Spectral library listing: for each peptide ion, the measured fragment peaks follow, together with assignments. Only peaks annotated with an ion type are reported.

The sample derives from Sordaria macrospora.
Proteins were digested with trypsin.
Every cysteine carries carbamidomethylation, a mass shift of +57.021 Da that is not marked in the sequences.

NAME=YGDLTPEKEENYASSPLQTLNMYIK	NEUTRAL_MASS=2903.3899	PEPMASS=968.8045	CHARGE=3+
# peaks
[211.1437,9] [int(PL)]
[260.1964,8] [y2+]
[336.1179,44] [b3+]
[339.2020,16] [int(PLQ)]
[355.1960,10] [int(PEK)]
[423.2595,12] [y3+]
[522.2537,9] [a5+]
[532.2398,17] [b5-H2O+]
[550.2498,22] [b5+]
[554.3002,7] [y4+]
[668.3427,20] [y5+]
[781.4292,17] [y6+]
[882.4780,39] [y7+]
[993.5061,10] [y8-NH3+]
[1010.5328,33] [y8+]
[1123.6178,17] [y9+]
[1220.6675,100] [y10+]
[1276.5641,19] [b11+]
[1307.7124,10] [y11+]
[1394.7327,34] [y12+]
[1439.6248,6] [b12+]
Reliability: firm, 99%